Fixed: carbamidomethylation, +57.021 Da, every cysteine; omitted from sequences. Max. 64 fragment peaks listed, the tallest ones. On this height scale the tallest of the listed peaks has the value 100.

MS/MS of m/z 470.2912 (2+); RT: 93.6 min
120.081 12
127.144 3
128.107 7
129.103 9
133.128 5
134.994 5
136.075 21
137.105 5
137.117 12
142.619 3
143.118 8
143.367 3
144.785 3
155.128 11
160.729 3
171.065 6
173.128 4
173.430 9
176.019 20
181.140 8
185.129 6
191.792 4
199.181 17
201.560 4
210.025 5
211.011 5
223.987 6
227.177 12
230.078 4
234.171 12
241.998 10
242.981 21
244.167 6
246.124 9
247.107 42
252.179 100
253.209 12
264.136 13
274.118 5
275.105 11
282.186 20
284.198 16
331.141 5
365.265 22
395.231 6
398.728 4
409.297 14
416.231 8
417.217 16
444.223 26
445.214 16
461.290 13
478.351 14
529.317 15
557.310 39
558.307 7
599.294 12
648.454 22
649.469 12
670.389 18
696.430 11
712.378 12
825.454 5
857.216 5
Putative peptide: QYGLILPK[+8.0142] [0.99]
Modified residues: a heavy SILAC label on K8
Error: -0.2 ppm
Matched intensity: 50%
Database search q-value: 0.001
Source protein: Nuclear speckle splicing regulatory protein 1 (NSRP1, Q9H0G5)
Organism: Homo sapiens
Precursor neutral mass: 938.568 Da
Residues whose order the peaks leave open: Q1-Y2, G3-L4
Assigned peaks: 136.075 immonium Y, 137.117 y1-H2O, 155.128 y1, 199.181 int(LI-CO), 227.177 int(LI), 234.171 y2-H2O, 252.179 y2, 264.136 a2, 274.118 b2-H2O, 275.105 b2-NH3, 284.198 int(GLI), 331.141 b3-H2O, 365.265 y3, 444.223 b4-H2O, 445.214 b4-NH3, 461.290 precursor-H2O++, 478.351 y4, 557.310 b5-H2O, 648.454 y6, 670.389 b6-H2O

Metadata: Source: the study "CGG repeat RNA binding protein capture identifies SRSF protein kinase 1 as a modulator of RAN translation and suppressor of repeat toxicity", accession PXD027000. The biological source of the sample is Homo sapiens. Triplex SILAC HEK293T, PP7-tagged RNA baits captured with PCP-3xFLAG on M2 FLAG beads; on-bead DTT reduction and trypsin digestion; 50 cm PepMap C18 nano-LC, 180 min gradient; Orbitrap Fusion. The sample: strain: HEK293T; material: cells; extract: FLAG pull-down of PP7-tagged RNA. The protease here was trypsin. The instrument in this experiment was Orbitrap Fusion; ions were fragmented by HCD.